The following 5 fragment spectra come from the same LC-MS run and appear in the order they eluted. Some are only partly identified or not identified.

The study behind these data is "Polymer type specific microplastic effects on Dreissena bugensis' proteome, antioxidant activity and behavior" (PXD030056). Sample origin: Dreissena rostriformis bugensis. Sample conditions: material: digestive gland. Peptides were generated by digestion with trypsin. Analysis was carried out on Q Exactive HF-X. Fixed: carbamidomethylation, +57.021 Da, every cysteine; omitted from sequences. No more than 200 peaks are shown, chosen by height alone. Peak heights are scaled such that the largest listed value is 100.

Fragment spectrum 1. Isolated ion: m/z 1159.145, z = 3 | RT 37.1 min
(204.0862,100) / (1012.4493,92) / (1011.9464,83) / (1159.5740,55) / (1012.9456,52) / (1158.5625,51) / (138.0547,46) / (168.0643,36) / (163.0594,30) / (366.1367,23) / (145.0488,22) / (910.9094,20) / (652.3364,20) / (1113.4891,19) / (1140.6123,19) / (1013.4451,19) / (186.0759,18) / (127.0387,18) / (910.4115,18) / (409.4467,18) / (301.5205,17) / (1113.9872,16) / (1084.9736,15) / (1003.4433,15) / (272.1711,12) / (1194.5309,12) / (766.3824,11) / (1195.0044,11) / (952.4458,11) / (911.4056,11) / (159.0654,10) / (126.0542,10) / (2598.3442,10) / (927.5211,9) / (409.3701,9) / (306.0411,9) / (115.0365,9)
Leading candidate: unknown

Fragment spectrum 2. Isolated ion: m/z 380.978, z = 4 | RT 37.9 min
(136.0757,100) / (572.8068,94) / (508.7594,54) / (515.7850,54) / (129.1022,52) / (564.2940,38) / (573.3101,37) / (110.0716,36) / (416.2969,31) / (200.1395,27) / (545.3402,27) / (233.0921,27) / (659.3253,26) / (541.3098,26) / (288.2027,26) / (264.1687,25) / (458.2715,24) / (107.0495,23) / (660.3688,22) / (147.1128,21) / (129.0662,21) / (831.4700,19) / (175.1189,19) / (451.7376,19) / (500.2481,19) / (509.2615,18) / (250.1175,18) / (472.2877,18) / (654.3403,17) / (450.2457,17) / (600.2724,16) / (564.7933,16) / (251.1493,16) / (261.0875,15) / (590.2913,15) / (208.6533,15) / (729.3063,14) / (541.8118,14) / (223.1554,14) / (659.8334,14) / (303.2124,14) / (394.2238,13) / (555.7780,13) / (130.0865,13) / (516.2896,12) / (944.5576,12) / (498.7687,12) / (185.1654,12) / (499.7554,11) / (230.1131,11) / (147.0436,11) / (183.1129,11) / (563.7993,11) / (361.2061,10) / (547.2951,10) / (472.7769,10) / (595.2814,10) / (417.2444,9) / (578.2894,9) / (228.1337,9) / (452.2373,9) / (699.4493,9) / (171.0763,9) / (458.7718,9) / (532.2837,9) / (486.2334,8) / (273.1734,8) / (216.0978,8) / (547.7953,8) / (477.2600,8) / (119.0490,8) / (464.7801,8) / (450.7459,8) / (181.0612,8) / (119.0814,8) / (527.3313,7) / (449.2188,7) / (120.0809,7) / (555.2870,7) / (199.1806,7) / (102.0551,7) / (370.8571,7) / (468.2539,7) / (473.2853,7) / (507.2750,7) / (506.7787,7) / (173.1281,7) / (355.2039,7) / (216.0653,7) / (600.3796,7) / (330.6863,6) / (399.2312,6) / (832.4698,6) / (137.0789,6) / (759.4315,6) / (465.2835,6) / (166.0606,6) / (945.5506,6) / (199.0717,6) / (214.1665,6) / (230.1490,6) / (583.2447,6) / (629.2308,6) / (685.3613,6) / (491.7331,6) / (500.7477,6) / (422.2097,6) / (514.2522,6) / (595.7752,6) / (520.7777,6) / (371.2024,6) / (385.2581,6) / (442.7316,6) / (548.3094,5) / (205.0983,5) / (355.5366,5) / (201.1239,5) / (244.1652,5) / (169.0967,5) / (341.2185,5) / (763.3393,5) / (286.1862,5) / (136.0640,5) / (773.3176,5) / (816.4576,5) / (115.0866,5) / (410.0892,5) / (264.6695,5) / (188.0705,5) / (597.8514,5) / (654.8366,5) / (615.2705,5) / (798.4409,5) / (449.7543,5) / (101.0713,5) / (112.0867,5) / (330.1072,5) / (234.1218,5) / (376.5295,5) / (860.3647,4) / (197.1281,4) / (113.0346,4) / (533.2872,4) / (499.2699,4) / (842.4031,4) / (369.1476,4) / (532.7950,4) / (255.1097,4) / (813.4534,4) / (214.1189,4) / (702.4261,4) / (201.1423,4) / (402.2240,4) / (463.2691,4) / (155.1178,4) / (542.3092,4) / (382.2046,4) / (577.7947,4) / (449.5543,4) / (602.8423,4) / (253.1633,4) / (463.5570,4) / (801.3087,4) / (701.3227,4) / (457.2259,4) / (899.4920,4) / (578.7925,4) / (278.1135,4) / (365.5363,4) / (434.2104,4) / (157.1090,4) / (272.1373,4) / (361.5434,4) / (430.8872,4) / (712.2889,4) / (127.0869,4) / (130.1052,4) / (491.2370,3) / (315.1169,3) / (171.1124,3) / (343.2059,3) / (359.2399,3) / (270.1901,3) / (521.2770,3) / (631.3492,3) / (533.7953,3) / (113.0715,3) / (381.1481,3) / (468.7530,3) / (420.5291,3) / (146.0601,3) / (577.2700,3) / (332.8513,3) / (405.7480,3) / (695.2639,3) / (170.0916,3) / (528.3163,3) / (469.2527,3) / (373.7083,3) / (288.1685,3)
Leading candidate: VNLIHIESRPSKK
Estimated probability: 70%
Also possible: -
Marked peaks:
147.1128 → y1
230.1490 → y4^2+
702.4261 → y6
831.4700 → y7
944.5576 → y8
472.7769 → y8^2+
541.3098 → y9^2+
361.2061 → y9^3+
597.8514 → y10^2+
214.1189 → b2
129.1022 → y1-18
130.0865 → y1-17
343.2059 → y6-17^2+
813.4534 → y7-18
532.7950 → y9-17^2+
102.0551 → immonium E
110.0716 → immonium H
112.0867 → immonium R-17
130.1052 → y1-18 M+1
361.5434 → y9^3+ M+1
541.8118 → y9^2+ M+1
542.3092 → y9^2+ M+2
832.4698 → y7 M+1
Another precursor seems to contribute: TNYNDRVDEIRK/4 at m/z 381.45, with b2 216.0978, y2 303.2124, y3 416.2969, y4 545.3402, y5 660.3688, y6 759.4315

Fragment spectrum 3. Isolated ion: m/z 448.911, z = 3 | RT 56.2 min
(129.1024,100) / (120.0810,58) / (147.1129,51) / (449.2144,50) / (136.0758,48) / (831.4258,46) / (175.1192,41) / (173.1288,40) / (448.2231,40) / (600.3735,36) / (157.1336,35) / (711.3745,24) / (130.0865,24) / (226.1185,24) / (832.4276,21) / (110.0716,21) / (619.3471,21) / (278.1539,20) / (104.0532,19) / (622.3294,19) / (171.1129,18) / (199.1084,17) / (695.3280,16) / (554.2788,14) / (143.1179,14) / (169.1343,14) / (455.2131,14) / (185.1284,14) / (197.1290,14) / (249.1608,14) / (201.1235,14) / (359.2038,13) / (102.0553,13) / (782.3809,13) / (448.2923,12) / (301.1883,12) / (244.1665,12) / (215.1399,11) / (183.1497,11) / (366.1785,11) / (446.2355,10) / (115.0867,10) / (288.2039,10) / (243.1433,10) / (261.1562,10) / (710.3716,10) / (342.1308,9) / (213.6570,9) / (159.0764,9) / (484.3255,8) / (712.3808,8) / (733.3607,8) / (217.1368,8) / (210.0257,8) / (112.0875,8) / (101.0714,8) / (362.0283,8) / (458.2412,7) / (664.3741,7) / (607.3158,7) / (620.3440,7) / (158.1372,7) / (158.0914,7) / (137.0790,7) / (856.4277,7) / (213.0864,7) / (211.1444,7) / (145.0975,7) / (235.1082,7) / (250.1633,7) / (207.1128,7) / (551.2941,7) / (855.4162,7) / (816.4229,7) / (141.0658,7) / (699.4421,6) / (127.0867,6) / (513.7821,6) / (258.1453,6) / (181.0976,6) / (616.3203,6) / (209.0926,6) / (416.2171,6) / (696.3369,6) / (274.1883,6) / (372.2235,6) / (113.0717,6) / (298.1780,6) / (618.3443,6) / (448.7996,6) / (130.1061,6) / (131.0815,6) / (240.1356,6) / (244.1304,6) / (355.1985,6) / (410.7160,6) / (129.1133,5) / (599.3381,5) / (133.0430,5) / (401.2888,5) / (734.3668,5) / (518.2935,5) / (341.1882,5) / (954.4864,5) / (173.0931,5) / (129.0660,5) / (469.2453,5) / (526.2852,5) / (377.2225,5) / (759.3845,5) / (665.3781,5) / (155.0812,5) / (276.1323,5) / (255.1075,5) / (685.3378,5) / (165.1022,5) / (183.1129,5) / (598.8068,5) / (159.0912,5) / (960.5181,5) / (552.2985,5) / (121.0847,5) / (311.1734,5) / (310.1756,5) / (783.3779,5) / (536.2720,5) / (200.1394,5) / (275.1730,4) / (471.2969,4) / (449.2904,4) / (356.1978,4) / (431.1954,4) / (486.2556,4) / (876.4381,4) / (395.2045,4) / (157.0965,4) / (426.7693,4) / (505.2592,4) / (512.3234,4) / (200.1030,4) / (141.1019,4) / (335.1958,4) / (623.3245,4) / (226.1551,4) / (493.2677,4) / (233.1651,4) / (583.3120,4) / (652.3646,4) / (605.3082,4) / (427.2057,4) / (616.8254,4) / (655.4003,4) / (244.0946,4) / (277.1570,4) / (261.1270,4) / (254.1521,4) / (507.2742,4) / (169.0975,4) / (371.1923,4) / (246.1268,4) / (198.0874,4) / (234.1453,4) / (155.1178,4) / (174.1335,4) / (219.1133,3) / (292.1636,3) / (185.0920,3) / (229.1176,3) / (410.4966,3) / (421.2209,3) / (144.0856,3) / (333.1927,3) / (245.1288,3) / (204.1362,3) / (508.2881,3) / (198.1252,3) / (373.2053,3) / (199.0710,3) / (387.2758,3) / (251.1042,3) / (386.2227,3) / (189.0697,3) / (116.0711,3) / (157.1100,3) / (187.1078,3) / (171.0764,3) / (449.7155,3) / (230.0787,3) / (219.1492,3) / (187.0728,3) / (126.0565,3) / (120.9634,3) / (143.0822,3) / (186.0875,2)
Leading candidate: LGTNKPDELVMK
Estimated probability: 99%
Also possible: -
Monoisotopic mass: 1343.7119 Da; Matched intensity: 23%
Marked peaks:
147.1129 → y1
278.1539 → y2
377.2225 → y3
619.3471 → y5
310.1756 → y5^2+
831.4258 → y7
416.2171 → y7^2+
616.3203 → y11^2+
171.1129 → b2
855.4162 → b8
129.1024 → y1-18
130.0865 → y1-17
261.1270 → y2-17
607.3158 → y11-18^2+
254.1521 → b3-18
143.1179 → a2
244.1665 → a3
102.0553 → immonium E
104.0532 → immonium M
130.1061 → y1-18 M+1
616.8254 → y11^2+ M+1
832.4276 → y7 M+1
Another precursor seems to contribute: TPVPLSGVK/2 at m/z 449.27, with b2 199.1084, b3 298.1780, y6 600.3735, b7 652.3646, y7 699.4421

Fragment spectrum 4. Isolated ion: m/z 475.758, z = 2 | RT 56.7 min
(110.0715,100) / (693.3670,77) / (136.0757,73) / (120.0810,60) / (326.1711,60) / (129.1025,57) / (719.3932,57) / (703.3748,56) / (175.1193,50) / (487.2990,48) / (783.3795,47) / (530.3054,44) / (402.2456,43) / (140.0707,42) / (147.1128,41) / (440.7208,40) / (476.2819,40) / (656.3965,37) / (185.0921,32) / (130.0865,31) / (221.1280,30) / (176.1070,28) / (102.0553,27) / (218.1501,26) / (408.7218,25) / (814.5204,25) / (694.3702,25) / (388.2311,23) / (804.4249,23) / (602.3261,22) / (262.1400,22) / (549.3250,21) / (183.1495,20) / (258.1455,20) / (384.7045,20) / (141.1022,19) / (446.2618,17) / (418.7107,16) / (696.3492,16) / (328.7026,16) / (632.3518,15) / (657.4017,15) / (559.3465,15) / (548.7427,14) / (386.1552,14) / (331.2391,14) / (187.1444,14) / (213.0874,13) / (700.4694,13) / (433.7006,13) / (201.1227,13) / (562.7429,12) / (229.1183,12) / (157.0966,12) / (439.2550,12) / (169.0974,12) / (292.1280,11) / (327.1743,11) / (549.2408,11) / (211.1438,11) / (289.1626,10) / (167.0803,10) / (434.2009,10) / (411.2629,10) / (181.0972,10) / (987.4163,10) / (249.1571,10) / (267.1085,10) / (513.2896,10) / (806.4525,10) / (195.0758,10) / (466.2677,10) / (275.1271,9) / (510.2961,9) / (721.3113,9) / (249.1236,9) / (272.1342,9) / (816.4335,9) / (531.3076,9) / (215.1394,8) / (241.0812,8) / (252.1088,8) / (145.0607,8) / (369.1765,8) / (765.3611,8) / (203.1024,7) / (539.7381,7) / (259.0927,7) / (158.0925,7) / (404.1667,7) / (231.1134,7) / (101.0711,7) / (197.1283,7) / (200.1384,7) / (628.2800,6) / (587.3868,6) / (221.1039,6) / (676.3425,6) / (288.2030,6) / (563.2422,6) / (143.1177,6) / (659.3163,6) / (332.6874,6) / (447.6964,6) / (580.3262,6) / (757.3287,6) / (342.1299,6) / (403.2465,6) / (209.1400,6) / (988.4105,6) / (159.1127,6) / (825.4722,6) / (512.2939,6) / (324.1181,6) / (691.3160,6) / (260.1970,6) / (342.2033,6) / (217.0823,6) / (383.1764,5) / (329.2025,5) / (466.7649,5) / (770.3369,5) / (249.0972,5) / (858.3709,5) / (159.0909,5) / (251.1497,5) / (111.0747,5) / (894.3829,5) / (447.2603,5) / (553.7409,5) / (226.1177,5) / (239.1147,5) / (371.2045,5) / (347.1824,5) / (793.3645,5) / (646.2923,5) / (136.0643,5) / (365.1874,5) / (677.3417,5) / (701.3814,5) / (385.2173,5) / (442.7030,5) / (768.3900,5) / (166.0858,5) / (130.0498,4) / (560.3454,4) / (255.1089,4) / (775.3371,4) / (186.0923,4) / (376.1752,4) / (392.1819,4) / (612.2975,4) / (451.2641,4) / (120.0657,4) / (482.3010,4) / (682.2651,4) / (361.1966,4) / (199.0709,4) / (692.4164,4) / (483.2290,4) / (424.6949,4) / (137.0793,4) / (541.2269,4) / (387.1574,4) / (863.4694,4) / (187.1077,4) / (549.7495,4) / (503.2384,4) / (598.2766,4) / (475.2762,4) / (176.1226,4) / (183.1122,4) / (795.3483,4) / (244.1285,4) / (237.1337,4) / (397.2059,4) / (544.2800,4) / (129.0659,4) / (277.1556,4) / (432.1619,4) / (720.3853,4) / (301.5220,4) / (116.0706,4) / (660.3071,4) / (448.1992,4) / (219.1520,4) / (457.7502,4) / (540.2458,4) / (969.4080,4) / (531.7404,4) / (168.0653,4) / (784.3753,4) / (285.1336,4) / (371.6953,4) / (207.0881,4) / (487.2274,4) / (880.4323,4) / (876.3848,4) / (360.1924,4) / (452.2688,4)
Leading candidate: SGLYQINR
Estimated probability: 95%
Also possible: -
Monoisotopic mass: 949.4981 Da; Matched intensity: 17%
Marked peaks:
175.1193 → y1
289.1626 → y2
402.2456 → y3
530.3054 → y4
693.3670 → y5
806.4525 → y6
863.4694 → y7
145.0607 → b2
258.1455 → b3
158.0925 → y1-17
272.1342 → y2-17
385.2173 → y3-17
512.2939 → y4-18
676.3425 → y5-17
101.0711 → immonium Q
136.0757 → immonium Y
137.0793 → immonium Y M+1
176.1226 → y1 M+1
403.2465 → y3 M+1
531.3076 → y4 M+1
677.3417 → y5-17 M+1
694.3702 → y5 M+1

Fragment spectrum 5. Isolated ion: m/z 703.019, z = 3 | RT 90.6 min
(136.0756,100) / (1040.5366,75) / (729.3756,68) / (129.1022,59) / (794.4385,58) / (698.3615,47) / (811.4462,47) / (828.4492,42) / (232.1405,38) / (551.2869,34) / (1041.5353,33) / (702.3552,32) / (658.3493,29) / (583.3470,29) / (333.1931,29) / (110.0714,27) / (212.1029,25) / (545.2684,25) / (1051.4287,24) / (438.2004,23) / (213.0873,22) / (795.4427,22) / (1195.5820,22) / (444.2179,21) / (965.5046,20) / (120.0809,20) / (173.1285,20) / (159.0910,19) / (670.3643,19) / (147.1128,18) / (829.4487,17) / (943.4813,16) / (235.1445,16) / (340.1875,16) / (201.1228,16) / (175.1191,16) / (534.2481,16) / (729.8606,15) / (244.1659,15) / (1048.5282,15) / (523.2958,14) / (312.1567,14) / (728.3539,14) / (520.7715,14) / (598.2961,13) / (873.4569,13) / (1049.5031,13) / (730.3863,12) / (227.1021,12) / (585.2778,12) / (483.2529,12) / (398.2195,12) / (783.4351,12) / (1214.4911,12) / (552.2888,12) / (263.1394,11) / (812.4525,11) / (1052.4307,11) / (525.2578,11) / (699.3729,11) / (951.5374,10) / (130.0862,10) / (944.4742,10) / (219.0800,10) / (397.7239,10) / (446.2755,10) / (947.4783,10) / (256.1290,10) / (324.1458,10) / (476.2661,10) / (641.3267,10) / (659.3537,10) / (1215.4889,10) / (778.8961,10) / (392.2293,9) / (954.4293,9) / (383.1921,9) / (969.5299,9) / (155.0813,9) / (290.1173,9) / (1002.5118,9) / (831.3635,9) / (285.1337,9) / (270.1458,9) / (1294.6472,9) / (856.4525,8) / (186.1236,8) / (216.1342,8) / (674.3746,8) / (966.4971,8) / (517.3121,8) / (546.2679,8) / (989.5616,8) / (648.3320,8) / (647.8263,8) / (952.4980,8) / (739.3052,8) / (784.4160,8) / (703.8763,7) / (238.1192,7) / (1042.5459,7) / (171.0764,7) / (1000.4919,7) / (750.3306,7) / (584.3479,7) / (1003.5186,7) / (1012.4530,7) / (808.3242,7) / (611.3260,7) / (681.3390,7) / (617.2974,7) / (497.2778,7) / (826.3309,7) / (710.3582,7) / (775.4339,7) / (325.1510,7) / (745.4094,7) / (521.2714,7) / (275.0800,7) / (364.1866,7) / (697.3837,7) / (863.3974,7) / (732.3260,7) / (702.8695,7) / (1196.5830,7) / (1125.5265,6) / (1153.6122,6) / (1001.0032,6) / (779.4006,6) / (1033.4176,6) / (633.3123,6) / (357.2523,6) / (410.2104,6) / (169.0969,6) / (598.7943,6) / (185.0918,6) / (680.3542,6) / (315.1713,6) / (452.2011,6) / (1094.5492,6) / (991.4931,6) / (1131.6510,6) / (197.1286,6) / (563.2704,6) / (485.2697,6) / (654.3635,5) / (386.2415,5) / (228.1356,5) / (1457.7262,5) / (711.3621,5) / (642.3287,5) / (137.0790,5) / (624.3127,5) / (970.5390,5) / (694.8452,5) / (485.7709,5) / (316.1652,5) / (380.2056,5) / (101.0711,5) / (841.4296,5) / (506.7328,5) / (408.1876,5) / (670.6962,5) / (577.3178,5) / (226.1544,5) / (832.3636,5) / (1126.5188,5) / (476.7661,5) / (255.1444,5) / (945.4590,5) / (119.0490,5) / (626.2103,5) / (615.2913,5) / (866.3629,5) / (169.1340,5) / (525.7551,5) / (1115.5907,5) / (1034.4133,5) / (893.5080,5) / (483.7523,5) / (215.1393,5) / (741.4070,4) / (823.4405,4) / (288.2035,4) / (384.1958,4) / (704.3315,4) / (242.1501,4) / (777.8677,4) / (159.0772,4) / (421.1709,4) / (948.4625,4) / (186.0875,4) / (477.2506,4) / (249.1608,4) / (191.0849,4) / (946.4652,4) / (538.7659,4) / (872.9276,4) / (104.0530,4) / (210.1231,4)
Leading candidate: no peptide assigned